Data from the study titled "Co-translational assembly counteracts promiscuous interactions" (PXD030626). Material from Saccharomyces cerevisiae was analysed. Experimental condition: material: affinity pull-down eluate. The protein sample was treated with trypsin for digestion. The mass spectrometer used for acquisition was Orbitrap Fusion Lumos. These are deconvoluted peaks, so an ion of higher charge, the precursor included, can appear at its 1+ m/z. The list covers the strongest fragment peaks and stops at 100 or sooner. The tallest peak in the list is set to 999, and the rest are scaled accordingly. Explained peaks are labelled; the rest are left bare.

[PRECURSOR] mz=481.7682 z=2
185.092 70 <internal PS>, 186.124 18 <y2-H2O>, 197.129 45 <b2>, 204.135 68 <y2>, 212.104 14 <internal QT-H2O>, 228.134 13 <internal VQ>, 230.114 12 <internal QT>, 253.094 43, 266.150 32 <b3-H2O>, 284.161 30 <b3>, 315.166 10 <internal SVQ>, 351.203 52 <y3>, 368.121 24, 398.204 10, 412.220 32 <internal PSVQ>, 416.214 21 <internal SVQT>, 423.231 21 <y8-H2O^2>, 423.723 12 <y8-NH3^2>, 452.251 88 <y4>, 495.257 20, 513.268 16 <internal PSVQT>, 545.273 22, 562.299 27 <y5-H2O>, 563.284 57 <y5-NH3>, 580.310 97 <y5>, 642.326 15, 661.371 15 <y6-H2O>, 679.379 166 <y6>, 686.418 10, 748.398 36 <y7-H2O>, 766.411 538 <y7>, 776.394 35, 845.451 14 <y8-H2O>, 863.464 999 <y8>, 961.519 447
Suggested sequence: VPSVQTFGK, confident
Modifications: none; Theoretical neutral mass: 961.5233 Da; Mass error: -1.5 ppm; Explained intensity: 80%; Backbone bonds with an ion: 7 of 8; Organism: Saccharomyces cerevisiae; Precursor neutral mass: 961.522 Da; Termini: one end was not made by the enzyme; Order taken from the database: G8-K9